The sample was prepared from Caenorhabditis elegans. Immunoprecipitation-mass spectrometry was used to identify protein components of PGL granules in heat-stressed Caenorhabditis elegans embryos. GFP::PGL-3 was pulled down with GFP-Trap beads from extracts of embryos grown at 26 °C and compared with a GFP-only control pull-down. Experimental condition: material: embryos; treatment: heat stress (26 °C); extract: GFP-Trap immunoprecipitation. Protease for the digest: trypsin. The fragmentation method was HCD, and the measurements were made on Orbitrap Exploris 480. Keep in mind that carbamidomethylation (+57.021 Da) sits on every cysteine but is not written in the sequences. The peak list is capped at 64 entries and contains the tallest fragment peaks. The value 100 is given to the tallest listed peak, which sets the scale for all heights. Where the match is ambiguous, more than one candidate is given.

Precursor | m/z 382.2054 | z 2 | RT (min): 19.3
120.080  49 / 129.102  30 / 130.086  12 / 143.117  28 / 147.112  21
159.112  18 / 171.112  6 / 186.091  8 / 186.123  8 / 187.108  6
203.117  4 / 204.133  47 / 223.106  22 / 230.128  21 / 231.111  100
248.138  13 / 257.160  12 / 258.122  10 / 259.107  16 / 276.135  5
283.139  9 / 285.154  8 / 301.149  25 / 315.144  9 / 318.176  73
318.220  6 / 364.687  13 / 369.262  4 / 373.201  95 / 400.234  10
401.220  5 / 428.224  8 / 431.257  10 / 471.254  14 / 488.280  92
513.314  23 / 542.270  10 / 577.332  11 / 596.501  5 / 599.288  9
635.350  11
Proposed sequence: QFGINGK
How sure: 0.90
Modifications: none
Formula: C34H54N10O10
Mass error: -8.1 ppm
Backbone bonds with an ion: 6 of 6
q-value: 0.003
Observed mass: 762.396 Da
Assigned peaks:
120.08 Imm-F
129.10 y1-H2O
130.09 y1-NH3
143.12 int GI-CO
147.11 y1
171.11 int GI
186.12 y2-H2O
187.11 y2-NH3
204.13 y2
248.14 a2
258.12 b2-H2O
259.11 b2-NH3
276.14 b2
285.15 int GIN
301.15 y3-NH3
315.14 b3-H2O
318.18 y3
373.20 p-H2O(2+)
428.22 b4-H2O
431.26 y4
471.25 y5-NH3
488.28 y5
542.27 b5-H2O
599.29 b6-H2O
635.35 y6